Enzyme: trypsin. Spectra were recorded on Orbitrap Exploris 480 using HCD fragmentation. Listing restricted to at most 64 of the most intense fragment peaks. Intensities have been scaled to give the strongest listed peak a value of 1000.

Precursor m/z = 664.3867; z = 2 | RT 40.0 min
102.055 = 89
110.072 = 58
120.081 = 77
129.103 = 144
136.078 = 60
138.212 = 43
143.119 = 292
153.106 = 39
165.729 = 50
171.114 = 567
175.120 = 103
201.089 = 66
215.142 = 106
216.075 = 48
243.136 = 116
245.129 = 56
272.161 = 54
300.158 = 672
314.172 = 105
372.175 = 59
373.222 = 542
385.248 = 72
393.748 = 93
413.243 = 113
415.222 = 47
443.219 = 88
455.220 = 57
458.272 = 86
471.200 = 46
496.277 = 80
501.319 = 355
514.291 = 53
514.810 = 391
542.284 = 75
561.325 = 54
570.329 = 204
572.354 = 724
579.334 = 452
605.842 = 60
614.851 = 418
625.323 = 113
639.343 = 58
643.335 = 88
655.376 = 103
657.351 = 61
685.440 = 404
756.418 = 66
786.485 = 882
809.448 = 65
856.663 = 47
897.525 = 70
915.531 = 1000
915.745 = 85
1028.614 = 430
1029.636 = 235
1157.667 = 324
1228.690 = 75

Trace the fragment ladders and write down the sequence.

Precursor record: m/z 664.3867 | charge 2+ | neutral mass 1326.759 Da.

The y ladder begins at 19.018 (water plus a proton) and is read from the C-terminus:
y1 175.120: +156.102 = R
y3 373.222: +198.102 = possibly P + T (order not shown)
y4 501.319: +128.097 = K
y5 572.354: +71.035 = A
y6 685.440: +113.086 = L/I
y7 786.485: +101.045 = T
y8 915.531: +129.046 = E
y9 1028.614: +113.083 = L/I
y10 1157.667: +129.053 = E
y11 1228.690: +71.023 = A
From the last y ion to the intact peptide (MH+): 99.08 = V

With a proton (1.007) as the starting point, the b ladder from the N-terminus reads:
b2 171.114: +170.107 = possibly A + V, or G + L/I (order not shown)
b3 300.158: +129.044 = E
b4 413.243: +113.085 = L/I
b5 542.284: +129.041 = E
b6 643.335: +101.051 = T
b7 756.418: +113.083 = L/I

Putting the steps together: VAELETLAK{198.102}R. This is not a full sequence. L stands for leucine or isoleucine, which have the same mass.

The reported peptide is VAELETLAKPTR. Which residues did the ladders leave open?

PT weighs 198.100, for the gap of 198.102.
Peptide mass: 1326.751 Da (calculated).

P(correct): 0.99
Fragment assignments:
175.120,y1
373.222,y3
501.319,y4
572.354,y5
685.440,y6
786.485,y7
393.748,y7++
915.531,y8
458.272,y8++
1028.614,y9
514.810,y9++
1157.667,y10
579.334,y10++
1228.690,y11
614.851,y11++
171.114,b2
300.158,b3
413.243,b4
542.284,b5
643.335,b6
756.418,b7
897.525,y8-H2O
570.329,y10-H2O++
605.842,y11-H2O++
153.106,b2-H2O
625.323,b6-H2O
809.448,b8-H2O
143.119,a2
272.161,a3
385.248,a4
514.291,a5
655.376,parent-H2O++
201.089,internal AE
215.142,internal TL
243.136,internal EL
314.172,internal AEL
415.222,internal ETLA
443.219,internal AELE
102.055,E immonium